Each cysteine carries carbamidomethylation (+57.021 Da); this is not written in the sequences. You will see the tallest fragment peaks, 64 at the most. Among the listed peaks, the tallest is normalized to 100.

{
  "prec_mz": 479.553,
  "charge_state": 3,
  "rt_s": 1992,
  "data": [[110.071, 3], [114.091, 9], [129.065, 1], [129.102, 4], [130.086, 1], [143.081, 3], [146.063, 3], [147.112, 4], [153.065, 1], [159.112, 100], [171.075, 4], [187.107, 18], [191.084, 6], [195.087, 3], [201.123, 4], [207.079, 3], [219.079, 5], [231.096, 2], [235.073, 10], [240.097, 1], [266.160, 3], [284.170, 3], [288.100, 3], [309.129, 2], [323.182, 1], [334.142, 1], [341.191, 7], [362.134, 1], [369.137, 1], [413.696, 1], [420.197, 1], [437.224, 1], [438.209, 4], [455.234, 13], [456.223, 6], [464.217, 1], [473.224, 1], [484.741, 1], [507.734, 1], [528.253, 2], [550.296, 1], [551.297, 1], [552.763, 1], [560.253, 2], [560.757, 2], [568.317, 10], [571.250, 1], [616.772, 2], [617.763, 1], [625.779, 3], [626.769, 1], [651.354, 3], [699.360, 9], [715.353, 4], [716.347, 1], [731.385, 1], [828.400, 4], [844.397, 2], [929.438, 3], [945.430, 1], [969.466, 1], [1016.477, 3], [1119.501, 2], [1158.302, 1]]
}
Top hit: SVM[Oxidation]SSTEMINGHK
Probability: 55%
Alternatives: SVMSSTEM[Oxidation]INGHK, probability 45%
Identified fragments, assuming the first: 110.071 [immonium H] | 129.102 [y1-H2O] | 130.086 [y1-NH3] | 147.112 [y1] | 159.112 [a2] | 187.107 [b2] | 195.087 [int(GH)] | 207.079 [int(M[Oxidation]S-CO)] | 231.096 [int(TE)] | 235.073 [int(M[Oxidation]S)] | 266.160 [y2-H2O] | 284.170 [y2] | 309.129 [int(NGH)] | 323.182 [y3-H2O] | 334.142 [b3] | 341.191 [y3] | 362.134 [int(TEM)] | 437.224 [y4-H2O] | 438.209 [y4-NH3] | 455.234 [y4] | 456.223 [y8-H2O 2+] | 568.317 [y5] | 616.772 [y11-H2O 2+] | 625.779 [y11 2+] | 699.360 [y6] | 828.400 [y7] | 929.438 [y8] | 1016.477 [y9]

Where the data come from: The specimen is from Homo sapiens. Proteins were cut into peptides with trypsin. The method of fragmentation was HCD.